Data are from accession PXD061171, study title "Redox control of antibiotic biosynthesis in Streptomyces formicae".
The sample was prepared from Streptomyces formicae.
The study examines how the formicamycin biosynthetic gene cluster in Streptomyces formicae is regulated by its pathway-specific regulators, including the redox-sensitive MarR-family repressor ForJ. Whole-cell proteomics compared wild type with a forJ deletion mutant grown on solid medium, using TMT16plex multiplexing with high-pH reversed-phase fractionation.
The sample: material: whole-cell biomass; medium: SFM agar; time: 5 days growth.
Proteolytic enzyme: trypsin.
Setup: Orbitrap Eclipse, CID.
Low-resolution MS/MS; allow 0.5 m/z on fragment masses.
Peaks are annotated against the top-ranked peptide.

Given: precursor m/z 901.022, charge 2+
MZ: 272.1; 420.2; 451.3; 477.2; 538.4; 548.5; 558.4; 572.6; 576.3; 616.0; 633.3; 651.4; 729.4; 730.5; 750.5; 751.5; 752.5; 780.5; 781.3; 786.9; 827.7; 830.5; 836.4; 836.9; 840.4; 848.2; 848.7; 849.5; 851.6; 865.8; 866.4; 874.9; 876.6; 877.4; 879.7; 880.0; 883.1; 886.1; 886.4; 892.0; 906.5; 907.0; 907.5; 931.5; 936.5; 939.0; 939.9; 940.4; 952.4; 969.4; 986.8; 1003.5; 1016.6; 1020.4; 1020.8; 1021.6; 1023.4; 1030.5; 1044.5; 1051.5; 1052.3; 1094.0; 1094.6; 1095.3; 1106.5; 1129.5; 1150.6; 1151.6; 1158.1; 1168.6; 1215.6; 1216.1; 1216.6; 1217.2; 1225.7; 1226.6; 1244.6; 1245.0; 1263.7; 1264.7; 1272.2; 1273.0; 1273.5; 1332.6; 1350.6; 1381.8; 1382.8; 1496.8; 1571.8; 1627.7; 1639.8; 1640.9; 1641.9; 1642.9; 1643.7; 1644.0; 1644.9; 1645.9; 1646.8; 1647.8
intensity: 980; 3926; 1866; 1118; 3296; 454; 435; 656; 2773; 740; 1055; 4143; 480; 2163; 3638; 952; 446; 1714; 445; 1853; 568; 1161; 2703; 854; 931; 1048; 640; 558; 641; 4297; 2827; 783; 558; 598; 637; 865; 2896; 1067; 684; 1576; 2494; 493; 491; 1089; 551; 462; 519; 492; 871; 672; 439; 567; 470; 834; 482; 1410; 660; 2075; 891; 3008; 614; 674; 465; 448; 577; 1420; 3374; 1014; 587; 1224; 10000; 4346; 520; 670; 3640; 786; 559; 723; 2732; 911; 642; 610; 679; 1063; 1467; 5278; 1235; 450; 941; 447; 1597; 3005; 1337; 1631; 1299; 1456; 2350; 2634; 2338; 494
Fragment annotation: 420.2 is b1, 451.3 is y1, 477.2 is b2, 538.4 is y2, 548.5 is a3, 558.4 is b3-H2O, 576.3 is b3, 633.3 is b4, 651.4 is y3, 750.5 is y4, 751.5 is y4 M+1, 780.5 is b5, 781.3 is b5 M+1, 849.5 is y5, 877.4 is b6-H2O, 892.0 is precursor-H2O^2, 906.5 is y6, 952.4 is b7, 1003.5 is y7-H2O, 1021.6 is y7, 1051.5 is b8, 1150.6 is b9, 1168.6 is y8, 1225.7 is y9, 1226.6 is y9 M+1, 1263.7 is b10, 1264.7 is b10 M+1, 1332.6 is b11-H2O, 1350.6 is b11, 1381.8 is y11, 1382.8 is y11 M+1
Candidate: [TMTpro]-DGVGFDGVVLSK[TMTpro]
How sure: very high
Lower-ranked matches: -
Calculated monoisotopic mass: 1800.0278 Da; Backbone bonds with an ion: 11 of 11; From protein: Signal recognition particle protein (ffh, A0ABY3WG47); Species: Streptomyces formicae